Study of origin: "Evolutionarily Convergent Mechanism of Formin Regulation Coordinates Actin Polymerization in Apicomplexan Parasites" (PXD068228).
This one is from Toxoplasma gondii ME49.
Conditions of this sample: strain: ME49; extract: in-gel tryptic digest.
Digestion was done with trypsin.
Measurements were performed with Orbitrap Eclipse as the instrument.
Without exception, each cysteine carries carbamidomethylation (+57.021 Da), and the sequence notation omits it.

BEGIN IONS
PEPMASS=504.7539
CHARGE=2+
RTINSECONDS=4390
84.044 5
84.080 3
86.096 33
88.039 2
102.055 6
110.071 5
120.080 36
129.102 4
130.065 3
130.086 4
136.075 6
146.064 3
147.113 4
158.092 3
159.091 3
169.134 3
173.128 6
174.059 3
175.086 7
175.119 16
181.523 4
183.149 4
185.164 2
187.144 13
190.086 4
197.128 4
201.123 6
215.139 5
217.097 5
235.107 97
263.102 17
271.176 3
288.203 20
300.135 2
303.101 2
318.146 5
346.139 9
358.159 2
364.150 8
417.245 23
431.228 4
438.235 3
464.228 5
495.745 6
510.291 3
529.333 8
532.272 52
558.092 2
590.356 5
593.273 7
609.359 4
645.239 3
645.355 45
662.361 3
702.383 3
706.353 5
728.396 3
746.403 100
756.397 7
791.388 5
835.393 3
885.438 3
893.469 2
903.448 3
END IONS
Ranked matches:
1. DFTLDELR [0.99]
PTMs: none
Calculated mass: 1007.4924 Da
Share of listed intensity explained: 76%
Backbone bonds with an ion: 7 of 7
Source protein: Cytochrome b5 family heme/steroid binding domain-containing protein (TGME49_276990, A0A125YP82)
Location: 73-80
Protein's organism: Toxoplasma gondii
Measured neutral mass: 1007.493 Da
Residues whose order the peaks leave open: none
Assignments:
* 84.044 = Imm-E-H2O
* 86.096 = Imm-L/I
* 88.039 = a1
* 102.055 = Imm-E
* 120.080 = Imm-F
* 158.092 = y1-NH3
* 175.119 = y1
* 187.144 = int. TL-CO
* 197.128 = int. TL-H2O
* 215.139 = int. TL
* 235.107 = a2
* 263.102 = b2
* 271.176 = y2-NH3
* 288.203 = y2
* 346.139 = b3-H2O
* 358.159 = int. LDE
* 364.150 = b3
* 417.245 = y3
* 438.235 = y7-H2O++
* 495.745 = parent-H2O++
* 532.272 = y4
* 645.355 = y5
* 728.396 = y6-H2O
* 746.403 = y6
* 893.469 = y7